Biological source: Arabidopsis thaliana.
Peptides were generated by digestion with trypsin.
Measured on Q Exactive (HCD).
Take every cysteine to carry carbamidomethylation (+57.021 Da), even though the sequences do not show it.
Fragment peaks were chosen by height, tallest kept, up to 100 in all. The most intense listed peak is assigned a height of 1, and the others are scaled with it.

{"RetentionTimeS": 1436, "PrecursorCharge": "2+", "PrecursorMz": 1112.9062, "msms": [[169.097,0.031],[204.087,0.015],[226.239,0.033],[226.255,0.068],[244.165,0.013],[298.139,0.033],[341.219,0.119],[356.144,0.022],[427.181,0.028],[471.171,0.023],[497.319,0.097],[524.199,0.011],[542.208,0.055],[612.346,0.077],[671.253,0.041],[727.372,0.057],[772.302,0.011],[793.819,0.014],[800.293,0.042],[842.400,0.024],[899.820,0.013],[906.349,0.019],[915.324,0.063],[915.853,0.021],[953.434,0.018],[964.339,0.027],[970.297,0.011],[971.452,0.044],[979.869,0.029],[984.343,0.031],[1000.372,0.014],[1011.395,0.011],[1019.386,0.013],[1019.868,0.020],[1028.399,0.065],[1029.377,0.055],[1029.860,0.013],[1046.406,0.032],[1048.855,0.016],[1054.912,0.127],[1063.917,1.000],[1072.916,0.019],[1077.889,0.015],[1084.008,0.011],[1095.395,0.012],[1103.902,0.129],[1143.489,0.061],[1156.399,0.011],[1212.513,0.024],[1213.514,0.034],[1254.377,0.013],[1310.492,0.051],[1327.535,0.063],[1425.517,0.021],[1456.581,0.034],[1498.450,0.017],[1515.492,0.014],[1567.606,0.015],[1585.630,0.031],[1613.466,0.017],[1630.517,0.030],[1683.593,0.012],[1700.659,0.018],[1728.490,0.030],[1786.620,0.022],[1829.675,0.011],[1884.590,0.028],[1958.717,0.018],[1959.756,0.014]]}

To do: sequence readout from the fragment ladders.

With m/z 1112.9062 and charge 2+, the precursor has a neutral mass of 2223.798 Da.

The y ions, taken from the C-terminus, build up from water plus a proton (19.018):
y2 244.165: +225.147 = a gap that fits K + P (order open)
y3 341.219: +97.054 = P
y4 497.319: +156.100 = R
y5 612.346: +115.027 = D
y6 727.372: +115.026 = D
y7 842.400: +115.028 = D
y8 971.452: +129.052 = E
y10 1143.489: +172.037 = a gap that fits D + G (order open)
y11 1310.492: +167.003 = S(+79.97)
y12 1425.517: +115.025 = D
y14 1683.593: +258.076 = maybe E + E
Last y ion to whole peptide (MH+): 541.21 = a gap (residues unknown)

b ladder from the N-terminus, baseline proton = 1.007:
b2 169.097: +168.090 = a gap that fits A + P (order open)
b3 298.139: +129.042 = E
b4 427.181: +129.042 = E
b5 542.208: +115.027 = D
b6 671.253: +129.045 = E
b7 800.293: +129.040 = E
b8 915.324: +115.031 = D
b ion 1254.377: +339.053 = a gap (residues unknown)
b ion 1498.450: +244.073 = a gap that fits D + E, or M(+15.99) + P (order open)
b ion 1613.466: +115.016 = D
b ion 1728.490: +115.024 = D
b ion 1884.590: +156.100 = R
Remainder from the last b ion to MH+ minus water: 322.20 = a gap (residues unknown)

Sequence with mass gaps: <168.090>EEDEEDS[+79.9663]<172.037>EDDDRP<225.147>.

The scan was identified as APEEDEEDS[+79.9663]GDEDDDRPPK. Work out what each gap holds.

The gap of 168.090 is AP, calculated 168.090.
The gap of 172.037 is GD, calculated 172.048.
The gap of 225.147 is PK, calculated 225.148.
The peptide's calculated mass is 2223.796 Da.

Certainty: 99%
Fragment ions: 244.165 = y(2), 341.219 = y(3), 497.319 = y(4), 612.346 = y(5), 727.372 = y(6), 842.400 = y(7), 971.452 = y(8), 1143.489 = y(10), 1310.492 = y(11), 1425.517 = y(12), 1683.593 = y(14), 899.820 = y(15)^2+, 964.339 = y(16)^2+, 169.097 = b(2), 298.139 = b(3), 427.181 = b(4), 542.208 = b(5), 671.253 = b(6), 800.293 = b(7), 915.324 = b(8), 1254.377 = b(11), 1498.450 = b(13), 1613.466 = b(14), 1728.490 = b(15), 1884.590 = b(16), 953.434 = y(8)-H2O, 1212.513 = y(11)-H3PO4, 1327.535 = y(12)-H3PO4, 1456.581 = y(13)-H3PO4, 1585.630 = y(14)-H3PO4, 1700.659 = y(15)-H3PO4, 979.869 = y(17)-H3PO4^2+, 1028.399 = y(18)-H3PO4^2+, 524.199 = b(5)-H2O, 984.343 = b(9)-H3PO4, 1156.399 = b(11)-H3PO4, 1515.492 = b(14)-H3PO4, 1630.517 = b(15)-H3PO4, 1786.620 = b(16)-H3PO4, 772.302 = a(7), 1063.917 = precursor-H3PO4^2+, 1103.902 = precursor-H2O^2+, 356.144 = internal PEE, 471.171 = internal PEED, 1213.514 = y(11)-H3PO4 isotope